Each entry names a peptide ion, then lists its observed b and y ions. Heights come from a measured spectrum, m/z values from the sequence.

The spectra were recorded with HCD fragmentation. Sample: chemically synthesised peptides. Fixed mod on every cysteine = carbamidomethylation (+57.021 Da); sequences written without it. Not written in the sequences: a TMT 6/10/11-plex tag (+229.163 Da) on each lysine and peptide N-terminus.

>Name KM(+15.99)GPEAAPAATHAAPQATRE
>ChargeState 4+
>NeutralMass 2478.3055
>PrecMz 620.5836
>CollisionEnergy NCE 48
[148.060]=27 y1
[294.218]=55 b1^2
[304.162]=82 y2
[351.182]=41 y6^2
[367.735]=27 b2^2
[396.246]=96 b3^2
[405.209]=68 y3
[422.220]=14 y8^2
[476.246]=137 y4
[490.749]=27 y9^2
[509.294]=521 b5^2
[544.812]=671 b6^2
[580.331]=1000 b7^2
[587.428]=137 b1
[604.305]=96 y5
[628.857]=110 b8^2
[664.376]=343 b9^2
[699.894]=137 b10^2
[701.358]=767 y6
[750.418]=27 b11^2
[772.395]=425 y7
[843.432]=493 y8
[938.511]=27 b15^2
[980.491]=82 y9
[1017.580]=14 b5
[1081.538]=41 y10
[1088.617]=27 b6
[1152.576]=27 y11
[1159.655]=55 b7
[1320.666]=41 y13

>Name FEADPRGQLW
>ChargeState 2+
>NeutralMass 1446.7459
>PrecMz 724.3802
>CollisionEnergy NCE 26
[377.239]=10 b1
[506.281]=20 b2
[622.335]=10 b9^2
[692.345]=1000 b4
[756.415]=950 y6

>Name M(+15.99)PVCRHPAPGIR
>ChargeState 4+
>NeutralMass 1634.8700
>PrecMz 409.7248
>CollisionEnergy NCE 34
[175.119]=120 y1
[221.642]=220 y4^2
[288.203]=10 y2
[305.687]=50 y6^2
[342.844]=110 b6^3
[345.224]=130 y3
[375.195]=30 b7^3
[377.206]=100 b1
[398.874]=20 b8^3
[442.277]=1000 y4
[445.233]=270 b5^2
[474.258]=10 b2
[513.762]=760 b6^2
[532.283]=70 y9^2
[562.289]=10 b7^2
[573.327]=20 b3
[597.807]=30 b8^2
[610.367]=40 y6
[630.343]=20 y11^2
[889.459]=20 b5

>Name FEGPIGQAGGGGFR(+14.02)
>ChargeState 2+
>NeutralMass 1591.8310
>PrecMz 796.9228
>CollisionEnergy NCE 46
[189.135]=860 y1
[336.203]=70 y2
[377.239]=860 b1
[393.224]=50 y3
[506.281]=840 b2
[507.267]=180 y5
[563.303]=1000 b3
[564.289]=300 y6
[635.326]=170 y7
[660.355]=160 b4
[763.385]=30 y8
[773.440]=230 b5
[820.406]=150 y9
[830.461]=210 b6
[933.490]=20 y10
[958.520]=100 b7
[1030.543]=60 y11
[1087.564]=190 y12
[1216.607]=40 y13

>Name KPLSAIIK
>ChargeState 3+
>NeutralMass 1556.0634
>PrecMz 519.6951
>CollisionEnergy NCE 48
[294.218]=430 b1^2
[342.744]=100 b2^2
[376.276]=1000 y1
[399.286]=260 b3^2
[442.802]=690 b4^2
[478.321]=370 b5^2
[489.360]=630 y2
[534.863]=50 b6^2
[587.428]=450 b1
[602.444]=170 y3
[673.481]=90 y4
[684.481]=20 b2
[760.513]=120 y5
[797.565]=40 b3
[873.597]=30 y6
[884.597]=60 b4
[955.634]=90 b5
[970.650]=130 y7

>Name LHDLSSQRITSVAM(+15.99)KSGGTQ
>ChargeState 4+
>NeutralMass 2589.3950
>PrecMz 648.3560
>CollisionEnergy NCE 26
[147.076]=650 y1
[240.660]=25 b2^2
[248.124]=225 y2
[298.174]=125 b3^2
[305.146]=50 y3
[343.254]=25 b1
[354.716]=50 b4^2
[362.167]=50 y4
[449.199]=175 y5
[489.942]=50 b11^3
[512.768]=75 y8^2
[522.965]=25 b12^3
[546.644]=125 b13^3
[570.312]=25 y14^3
[595.340]=125 b3
[595.656]=50 b14^3
[690.893]=25 b10^2
[714.742]=1000 b15^3
[734.409]=225 b11^2
[743.752]=400 b16^3
[762.760]=425 b17^3
[781.767]=500 b18^3
[783.944]=350 b12^2
[806.457]=225 y6
[815.449]=825 b19^3
[819.462]=275 b13^2
[892.980]=50 b14^2
[898.480]=50 y15^2
[941.996]=50 y16^2
[1024.529]=50 y8

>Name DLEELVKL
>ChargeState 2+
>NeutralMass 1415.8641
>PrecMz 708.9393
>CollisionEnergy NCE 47
[345.197]=1000 b1
[458.281]=270 b2
[489.360]=260 y2
[587.324]=570 b3
[588.428]=140 y3
[701.512]=70 y4
[716.366]=880 b4
[829.450]=290 b5
[928.519]=80 b6
[959.597]=10 y6
[1072.682]=10 y7

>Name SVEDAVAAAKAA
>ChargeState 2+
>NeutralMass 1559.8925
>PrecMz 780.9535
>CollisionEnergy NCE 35
[317.202]=455 b1
[416.271]=273 b2
[518.350]=273 y3
[545.313]=273 b3
[589.387]=273 y4
[660.340]=1000 b4
[700.911]=545 b10^2
[731.377]=364 b5
[731.461]=364 y6
[736.430]=364 b11^2
[830.446]=545 b6
[972.520]=273 b8
[1016.594]=182 y9
[1043.557]=182 b9
[1145.636]=182 y10
[1244.705]=182 y11

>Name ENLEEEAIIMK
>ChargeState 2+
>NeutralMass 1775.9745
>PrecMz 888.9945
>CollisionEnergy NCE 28
[359.213]=470 b1
[376.276]=710 y1
[473.256]=310 b2
[507.316]=1000 y2
[586.340]=400 b3
[620.400]=870 y3
[715.382]=530 b4
[733.484]=320 y4
[804.521]=470 y5
[844.425]=350 b5
[933.564]=310 y6
[973.468]=360 b6
[1044.505]=450 b7
[1062.607]=310 y7
[1157.589]=580 b8
[1191.649]=260 y8
[1270.673]=490 b9
[1304.733]=120 y9
[1401.713]=240 b10
[1418.776]=210 y10

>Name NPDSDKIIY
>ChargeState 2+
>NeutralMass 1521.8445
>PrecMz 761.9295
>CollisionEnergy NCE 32
[182.081]=10 y1
[295.165]=10 y2
[344.213]=1000 b1
[441.266]=50 b2
[556.293]=420 b3
[558.308]=370 b6^2
[590.327]=20 y8^2
[614.851]=680 b7^2
[643.325]=30 b4
[671.393]=600 b8^2
[758.352]=410 b5
[765.507]=340 y4
[880.534]=30 y5
[967.566]=170 y6
[1082.593]=20 y7
[1179.646]=320 y8

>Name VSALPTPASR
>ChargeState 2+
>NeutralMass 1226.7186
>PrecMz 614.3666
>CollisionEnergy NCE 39
[175.119]=410 y1
[262.151]=40 y2
[329.239]=430 b1
[333.188]=20 y3
[371.216]=10 y7^2
[416.271]=260 b2
[430.241]=200 y4
[487.308]=640 b3
[531.289]=20 y5
[600.392]=1000 b4
[628.341]=530 y6
[697.445]=40 b5
[741.425]=130 y7
[798.492]=320 b6
[812.462]=150 y8
[899.495]=620 y9
[966.582]=30 b8

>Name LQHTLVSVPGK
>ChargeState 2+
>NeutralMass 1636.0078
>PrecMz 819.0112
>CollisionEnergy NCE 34
[343.254]=170 b1
[376.276]=90 y1
[433.297]=30 y2
[471.313]=270 b2
[530.350]=1000 y3
[583.858]=10 y9^2
[608.372]=150 b3
[629.418]=100 y4
[709.419]=160 b4
[716.450]=260 y5
[815.519]=140 y6
[822.503]=180 b5
[921.572]=170 b6
[928.603]=110 y7
[1008.604]=110 b7
[1029.651]=100 y8
[1107.672]=120 b8
[1166.709]=70 y9
[1294.768]=30 y10